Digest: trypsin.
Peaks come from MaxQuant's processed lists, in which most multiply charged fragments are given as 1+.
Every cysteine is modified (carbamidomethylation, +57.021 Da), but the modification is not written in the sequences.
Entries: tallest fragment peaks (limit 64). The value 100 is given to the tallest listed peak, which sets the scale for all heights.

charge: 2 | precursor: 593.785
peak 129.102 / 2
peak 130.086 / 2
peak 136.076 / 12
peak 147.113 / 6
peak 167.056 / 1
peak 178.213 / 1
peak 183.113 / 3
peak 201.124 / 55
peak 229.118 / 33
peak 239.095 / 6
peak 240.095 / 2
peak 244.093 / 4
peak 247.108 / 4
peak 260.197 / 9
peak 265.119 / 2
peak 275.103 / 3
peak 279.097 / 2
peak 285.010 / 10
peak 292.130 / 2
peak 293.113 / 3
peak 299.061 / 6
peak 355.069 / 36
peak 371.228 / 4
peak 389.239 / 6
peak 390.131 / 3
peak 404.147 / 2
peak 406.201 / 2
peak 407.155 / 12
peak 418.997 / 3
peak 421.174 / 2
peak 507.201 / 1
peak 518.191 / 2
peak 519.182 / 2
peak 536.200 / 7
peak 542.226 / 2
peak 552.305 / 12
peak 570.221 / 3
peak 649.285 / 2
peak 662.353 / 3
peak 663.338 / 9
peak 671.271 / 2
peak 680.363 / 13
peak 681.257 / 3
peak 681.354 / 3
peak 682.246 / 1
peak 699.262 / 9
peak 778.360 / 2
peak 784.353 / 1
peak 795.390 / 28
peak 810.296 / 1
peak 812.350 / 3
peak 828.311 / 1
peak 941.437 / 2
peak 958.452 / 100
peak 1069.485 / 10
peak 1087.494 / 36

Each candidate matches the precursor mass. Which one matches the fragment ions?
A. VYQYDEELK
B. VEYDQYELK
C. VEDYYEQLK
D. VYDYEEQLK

Which one? B, VEYDQYELK.

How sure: near certain
Ion assignments: {"y7": 958.452, "a2": 201.124, "y8": 1087.494, "b2": 229.118, "y6": 795.390, "y5": 680.363, "int(YDQ)": 407.155, "Imm-Y": 136.076, "y4": 552.305, "y8-H2O": 1069.485, "y5-NH3": 663.338, "y2": 260.197, "int(EYDQ)": 536.200, "y3": 389.239, "y1": 147.113, "y3-H2O": 371.228, "int(DQ)": 244.093, "int(EY-H2O)": 275.103, "int(EY)": 293.113, "int(YDQY)": 570.221, "y5-H2O": 662.353, "int(YD)": 279.097, "y1-H2O": 129.102, "y1-NH3": 130.086, "int(EY-CO)": 265.119, "y6-NH3": 778.360, "int(QYE)": 421.174, "int(QY)": 292.130, "int(YEL)": 406.201}